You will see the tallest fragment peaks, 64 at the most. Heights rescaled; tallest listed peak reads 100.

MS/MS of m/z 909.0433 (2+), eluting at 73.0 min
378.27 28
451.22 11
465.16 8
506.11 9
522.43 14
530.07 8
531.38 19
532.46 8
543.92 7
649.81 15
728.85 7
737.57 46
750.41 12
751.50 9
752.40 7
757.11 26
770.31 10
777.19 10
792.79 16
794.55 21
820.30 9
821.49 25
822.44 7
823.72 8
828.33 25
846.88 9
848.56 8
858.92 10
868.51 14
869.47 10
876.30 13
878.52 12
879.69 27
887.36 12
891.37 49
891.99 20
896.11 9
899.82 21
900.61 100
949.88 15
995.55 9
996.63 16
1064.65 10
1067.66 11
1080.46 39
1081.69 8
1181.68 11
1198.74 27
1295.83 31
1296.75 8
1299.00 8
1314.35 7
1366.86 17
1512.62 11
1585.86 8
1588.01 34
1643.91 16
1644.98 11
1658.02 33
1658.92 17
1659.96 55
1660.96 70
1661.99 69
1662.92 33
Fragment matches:
- y1, 451.22
- y2, 522.43
- y4, 750.41
- y5, 821.49
- y7, 1080.46
- b1, 737.57
- b2, 868.51
- b3, 996.63
- b4, 1067.66
- b5, 1181.68
- b6, 1295.83
- b7, 1366.86
- y5 iso1, 822.44
- b6 iso1, 1296.75
Possible identities:
- [TMTpro]-K[TMTpro]MQANNAK[TMTpro] 99%
Modified residues: a TMTpro tag on the N-terminus, a TMTpro tag on K1 and a TMTpro tag on K8; Elemental formula: C60[13C]21H140N16[15N]6O21S; Calculated mass: 1816.0811 Da; Matched intensity: 21%; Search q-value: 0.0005; Protein match: Large ribosomal subunit protein eL29 (RPL29, P47914); Protein's organism: Homo sapiens

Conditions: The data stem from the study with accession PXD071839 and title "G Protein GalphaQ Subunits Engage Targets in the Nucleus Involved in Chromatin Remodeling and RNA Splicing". The biological material was derived from Homo sapiens. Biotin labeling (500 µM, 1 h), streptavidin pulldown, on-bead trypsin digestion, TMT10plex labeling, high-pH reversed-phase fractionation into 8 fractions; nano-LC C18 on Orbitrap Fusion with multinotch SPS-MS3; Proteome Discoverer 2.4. The peptides result from digestion with trypsin. Instrument = Orbitrap Fusion; fragmentation = CID. Low-resolution MS/MS; allow 0.5 m/z on fragment masses.